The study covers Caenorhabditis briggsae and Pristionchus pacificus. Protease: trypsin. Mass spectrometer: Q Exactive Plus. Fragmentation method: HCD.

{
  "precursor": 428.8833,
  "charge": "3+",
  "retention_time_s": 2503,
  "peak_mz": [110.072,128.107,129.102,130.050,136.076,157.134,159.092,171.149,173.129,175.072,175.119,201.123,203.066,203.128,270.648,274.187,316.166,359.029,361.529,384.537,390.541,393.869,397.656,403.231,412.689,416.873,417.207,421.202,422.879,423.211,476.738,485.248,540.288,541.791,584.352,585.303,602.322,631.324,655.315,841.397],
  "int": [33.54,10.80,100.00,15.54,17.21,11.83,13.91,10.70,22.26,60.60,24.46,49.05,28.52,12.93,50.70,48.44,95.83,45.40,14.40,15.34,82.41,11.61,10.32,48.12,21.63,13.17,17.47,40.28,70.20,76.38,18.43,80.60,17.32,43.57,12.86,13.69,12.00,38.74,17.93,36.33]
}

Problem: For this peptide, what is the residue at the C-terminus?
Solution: R = arginine.

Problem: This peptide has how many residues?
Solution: Residue count: 10.

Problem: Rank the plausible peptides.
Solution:
- DSLKWDHEVR (0.99)

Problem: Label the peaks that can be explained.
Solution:
| m/z | ion |
|---|---|
| 110.072 | imm(H) |
| 159.092 | imm(W) |
| 173.129 | int SL-CO |
| 175.072 | a2 |
| 175.119 | y1 |
| 201.123 | int SL |
| 203.066 | b2 |
| 270.648 | y4++ |
| 274.187 | y2 |
| 361.529 | y8+++ |
| 390.541 | y9+++ |
| 403.231 | y3 |
| 412.689 | y6-NH3++ |
| 421.202 | y6++ |
| 422.879 | p-H2O+++ |
| 423.211 | p-NH3+++ |
| 476.738 | y7-NH3++ |
| 485.248 | y7++ |
| 540.288 | y4 |
| 541.791 | y8++ |
| 585.303 | y9++ |
| 655.315 | y5 |
| 841.397 | y6 |